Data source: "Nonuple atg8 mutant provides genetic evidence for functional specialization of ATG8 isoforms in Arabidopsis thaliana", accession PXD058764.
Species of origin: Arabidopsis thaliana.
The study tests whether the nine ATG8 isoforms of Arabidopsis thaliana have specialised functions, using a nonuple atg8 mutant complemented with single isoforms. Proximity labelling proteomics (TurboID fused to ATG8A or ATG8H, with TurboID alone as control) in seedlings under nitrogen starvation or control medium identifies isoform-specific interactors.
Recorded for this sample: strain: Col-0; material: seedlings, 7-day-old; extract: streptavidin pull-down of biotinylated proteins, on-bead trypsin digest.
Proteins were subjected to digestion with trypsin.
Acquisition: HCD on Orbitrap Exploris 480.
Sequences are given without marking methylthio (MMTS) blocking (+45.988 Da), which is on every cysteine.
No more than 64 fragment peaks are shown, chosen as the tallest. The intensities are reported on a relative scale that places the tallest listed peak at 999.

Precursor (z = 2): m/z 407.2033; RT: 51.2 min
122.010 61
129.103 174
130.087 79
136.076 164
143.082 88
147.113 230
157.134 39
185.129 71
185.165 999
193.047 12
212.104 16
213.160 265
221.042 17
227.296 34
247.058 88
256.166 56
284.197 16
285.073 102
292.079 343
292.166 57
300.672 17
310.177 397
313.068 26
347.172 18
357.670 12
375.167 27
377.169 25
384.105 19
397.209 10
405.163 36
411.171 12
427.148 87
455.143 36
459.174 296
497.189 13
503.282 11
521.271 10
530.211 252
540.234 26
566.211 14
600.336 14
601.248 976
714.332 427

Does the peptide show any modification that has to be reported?
No modifications to list.

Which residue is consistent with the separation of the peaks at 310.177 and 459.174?
They sit 148.997 apart, and that matches cysteine (C) with methylthio (MMTS) blocking (residue mass 148.997).

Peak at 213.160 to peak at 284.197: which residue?
With a residue mass of 71.037, alanine (A) matches the gap of 71.037.

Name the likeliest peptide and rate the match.
VLAACYK [0.99]

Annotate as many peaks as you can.
y1 = 147.113, y2 = 310.177, y3 = 459.174, y4 = 530.211, y5 = 601.248, y6 = 714.332, y6 2+ = 357.670, b2 = 213.160, b3 = 284.197, y1-H2O = 129.103, y1-NH3 = 130.087, y2-H2O = 292.166, a2 = 185.165, int. AA = 143.082, int. LA-CO = 157.134, int. LA = 185.129, int. AC-CO = 193.047, int. AC = 221.042, int. LAA = 256.166, int. CY-CO = 285.073, int. AAC = 292.079, int. CY = 313.068, int. ACY = 384.105, int. LAAC = 405.163, int. AACY = 455.143, Y immonium = 136.076

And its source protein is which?
Fructose-bisphosphate aldolase 4, cytosolic (FBA4, F4KGQ0), residues 238 to 244 (other genes whose proteins hold it: 7).